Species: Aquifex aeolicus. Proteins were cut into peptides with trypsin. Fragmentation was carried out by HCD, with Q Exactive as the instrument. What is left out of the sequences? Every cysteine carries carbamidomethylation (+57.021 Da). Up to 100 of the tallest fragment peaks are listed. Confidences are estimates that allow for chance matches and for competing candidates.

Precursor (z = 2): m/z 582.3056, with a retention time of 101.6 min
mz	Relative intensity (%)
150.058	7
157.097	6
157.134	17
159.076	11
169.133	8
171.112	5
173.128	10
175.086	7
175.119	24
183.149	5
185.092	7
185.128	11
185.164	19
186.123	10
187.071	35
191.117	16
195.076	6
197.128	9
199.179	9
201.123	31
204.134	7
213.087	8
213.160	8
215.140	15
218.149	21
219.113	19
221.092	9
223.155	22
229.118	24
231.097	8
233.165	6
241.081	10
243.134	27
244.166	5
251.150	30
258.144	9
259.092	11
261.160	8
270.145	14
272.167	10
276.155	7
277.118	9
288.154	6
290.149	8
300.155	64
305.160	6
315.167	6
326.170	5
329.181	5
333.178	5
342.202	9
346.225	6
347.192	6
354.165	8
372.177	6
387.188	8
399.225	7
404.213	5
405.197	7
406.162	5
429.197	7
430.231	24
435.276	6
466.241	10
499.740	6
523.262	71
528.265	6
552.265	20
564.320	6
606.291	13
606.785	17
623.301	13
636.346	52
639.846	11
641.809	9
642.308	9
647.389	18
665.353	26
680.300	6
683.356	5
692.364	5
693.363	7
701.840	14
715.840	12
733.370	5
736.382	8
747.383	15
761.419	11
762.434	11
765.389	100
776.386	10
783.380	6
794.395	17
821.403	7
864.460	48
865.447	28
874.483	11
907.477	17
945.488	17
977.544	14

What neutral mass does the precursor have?
By the relation M = (m/z − 1.00728) × 2, M is 1162.597 Da.

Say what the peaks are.
y1 +R (175.119); y4 +GSF (466.241); y5 +G (523.262); y6 +I (636.346); y7 +E (765.389); y8 +V (864.460); y9 +L (977.544); b2 +GE (187.071); b3 +L (300.155); b4 +V (399.225); b5 +E (528.265); y2-NH3 (305.160); y7-H2O (747.383); a2 (159.076); int. IGGS (315.167); int. ELV (342.202)

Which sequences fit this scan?
1. GELVEIGGSFR: 0.99
Likely interfering peptide: EELELFEEK/2 at m/z 583.28, with b2 (259.092); y2 (276.155); b3 (372.177); y3 (405.197); y4 (552.265); y5 (665.353); y6 (794.395); y7 (907.477)